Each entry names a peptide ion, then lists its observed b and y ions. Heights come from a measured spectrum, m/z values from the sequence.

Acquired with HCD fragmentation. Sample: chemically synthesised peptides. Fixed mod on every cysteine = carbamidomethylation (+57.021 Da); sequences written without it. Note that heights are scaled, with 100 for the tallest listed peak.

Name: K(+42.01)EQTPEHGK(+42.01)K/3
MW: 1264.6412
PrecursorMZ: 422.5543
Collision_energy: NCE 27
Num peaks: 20
147.1128 16 y1
256.1530 56 y4 2+
300.1554 62 b2
317.2183 8 y2
320.6743 1 y5 2+
369.2007 87 y6 2+
374.2398 61 y3
419.7245 66 y7 2+
428.2140 20 b3
446.7116 7 b7 2+
483.7538 45 y8 2+
511.2987 67 y4
529.2617 39 b4
548.2751 57 y9 2+
626.3144 1 b5
640.3413 12 y5
737.3940 100 y6
755.3570 8 b6
838.4418 20 y7
949.4374 4 b8

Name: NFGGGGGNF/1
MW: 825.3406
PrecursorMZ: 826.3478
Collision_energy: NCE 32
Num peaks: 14
166.0863 10 y1
262.1186 100 b2
280.1292 49 y2
319.1401 46 b3
337.1506 16 y3
376.1616 33 b4
433.1830 33 b5
451.1936 16 y5
490.2045 28 b6
508.2150 21 y6
547.2260 58 b7
565.2365 46 y7
661.2689 13 b8
712.3049 18 y8

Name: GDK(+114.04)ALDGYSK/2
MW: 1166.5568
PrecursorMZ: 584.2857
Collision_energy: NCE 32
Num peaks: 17
147.1128 12 y1
173.0557 3 b2
234.1448 30 y2
415.1936 26 b3
454.2296 36 y4
486.2307 12 b4
498.2614 27 y8 2+
555.7749 17 y9 2+
569.2566 42 y5
599.3148 6 b5
682.3406 60 y6
714.3417 3 b6
753.3777 100 y7
771.3632 1 b7
934.4265 2 b8
995.5156 5 y8
1021.4585 1 b9

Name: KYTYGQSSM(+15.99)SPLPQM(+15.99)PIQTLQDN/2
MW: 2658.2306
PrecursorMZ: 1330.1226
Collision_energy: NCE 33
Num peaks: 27
133.0608 38 y1
248.0877 18 y2
292.1656 15 b2
376.1463 100 y3
393.2133 16 b3
489.2303 39 y4
556.2766 22 b4
590.2780 35 y5
613.2980 11 b5
680.3161 7 b12 2+
718.3366 42 y6
741.3566 38 b6
792.8718 5 b14 2+
828.3887 26 b7
831.4207 3 y7
866.3895 12 b15 2+
915.4207 16 b8
928.4734 92 y8
971.4579 4 b17 2+
1062.4561 19 b9
1075.5088 11 y9
1086.0110 2 b19 2+
1149.4882 36 b10
1203.5674 2 y10
1246.5409 6 b11
1300.6201 36 y11
1359.6249 75 b12

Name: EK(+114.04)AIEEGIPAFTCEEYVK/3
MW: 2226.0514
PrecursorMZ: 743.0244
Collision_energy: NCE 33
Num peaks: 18
147.1128 31 y1
246.1812 14 y2
372.1878 19 b2
409.2445 15 y3
443.2249 13 b3
538.2871 34 y4
556.3090 13 b4
622.2868 90 y10 2+
667.3297 20 y5
685.3515 14 b5
814.3941 9 b6
827.3604 32 y6
871.4156 85 b7
928.4081 68 y7
984.4996 39 b8
1075.4764 90 y8
1146.5135 53 y9
1243.5664 100 y10